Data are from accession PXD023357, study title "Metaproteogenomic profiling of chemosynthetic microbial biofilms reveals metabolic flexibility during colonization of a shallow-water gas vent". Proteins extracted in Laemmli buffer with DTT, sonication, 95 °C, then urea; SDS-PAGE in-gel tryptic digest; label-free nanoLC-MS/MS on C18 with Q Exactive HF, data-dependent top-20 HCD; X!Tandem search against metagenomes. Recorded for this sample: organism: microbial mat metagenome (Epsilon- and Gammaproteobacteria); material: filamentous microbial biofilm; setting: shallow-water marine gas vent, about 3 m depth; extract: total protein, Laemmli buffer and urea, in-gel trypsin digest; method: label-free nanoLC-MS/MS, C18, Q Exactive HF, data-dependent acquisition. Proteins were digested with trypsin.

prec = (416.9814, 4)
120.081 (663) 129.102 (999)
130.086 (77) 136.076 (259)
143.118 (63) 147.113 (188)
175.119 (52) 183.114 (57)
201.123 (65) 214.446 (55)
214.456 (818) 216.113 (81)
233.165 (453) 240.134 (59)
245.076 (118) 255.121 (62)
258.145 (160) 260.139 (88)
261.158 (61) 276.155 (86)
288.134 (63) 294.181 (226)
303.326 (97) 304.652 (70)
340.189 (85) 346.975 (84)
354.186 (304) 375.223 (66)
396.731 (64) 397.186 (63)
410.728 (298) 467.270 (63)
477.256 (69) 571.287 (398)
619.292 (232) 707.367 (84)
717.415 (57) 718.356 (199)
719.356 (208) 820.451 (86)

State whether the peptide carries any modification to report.
No modification to report.

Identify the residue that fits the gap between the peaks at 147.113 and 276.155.
The gap is 129.042, which matches glutamate (E), residue mass 129.043.

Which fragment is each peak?
y1 +K at 147.11, y2 +E at 276.16, y3 +V at 375.22, y5 +DE at 619.29, b4 at 477.26, b5++ +M at 304.65, b6 +V at 707.37, b6++ at 354.19, b7 +L at 820.45, b7++ at 410.73, b8++ +L at 467.27, y1-H2O at 129.10, y1-NH3 at 130.09, y2-H2O at 258.15

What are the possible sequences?
KNPHMVLLLDEVEK
Confidence: confident, 99%

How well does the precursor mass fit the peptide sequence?
The error is -0.1 ppm, given a calculated m/z of 416.9815.